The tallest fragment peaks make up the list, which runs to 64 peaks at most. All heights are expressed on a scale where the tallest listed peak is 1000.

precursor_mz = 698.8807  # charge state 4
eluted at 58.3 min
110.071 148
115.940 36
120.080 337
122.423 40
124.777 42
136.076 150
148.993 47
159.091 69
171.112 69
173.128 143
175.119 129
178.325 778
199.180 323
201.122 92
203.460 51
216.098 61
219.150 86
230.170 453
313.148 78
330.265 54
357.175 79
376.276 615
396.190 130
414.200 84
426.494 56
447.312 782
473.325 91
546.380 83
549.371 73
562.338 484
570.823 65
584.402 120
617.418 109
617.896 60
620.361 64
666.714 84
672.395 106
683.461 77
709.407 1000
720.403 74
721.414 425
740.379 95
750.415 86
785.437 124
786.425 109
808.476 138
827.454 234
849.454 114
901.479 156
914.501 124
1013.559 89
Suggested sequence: LIGDAAK(tmt)NQVAM(ox)NPTNTVFDAK(tmt)
ID confidence: probable, 90%
Theoretical neutral mass: 2791.4944 Da
Cleavages seen: 7 of 21
Source protein: Heat shock cognate 71 kDa protein (HSPA8, P11142)
Position in protein: 50-71
Protein's organism: Homo sapiens
Neutral mass: 2791.494 Da
Peak labels:
ion	m/z
y1	376.276
y2	447.312
y3	562.338
y4	709.407
y5	808.476
b10^2	620.361
b13^2	786.425
b12-H2O^2	720.403
a2	199.180
int. IG	171.112
int. TV-CO	173.128
int. TV	201.122
int. TN	216.098
int. NPT	313.148
int. IGDA	357.175
int. PTNT	414.200
imm F	120.080
intact tag	230.170

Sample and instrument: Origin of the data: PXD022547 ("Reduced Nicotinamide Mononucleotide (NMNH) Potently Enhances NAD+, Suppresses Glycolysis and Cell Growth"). The origin of the sample is Homo sapiens. Experimental condition: material: cultured cells. The protease here was trypsin. Note that the data were acquired on Orbitrap Fusion Lumos with HCD fragmentation.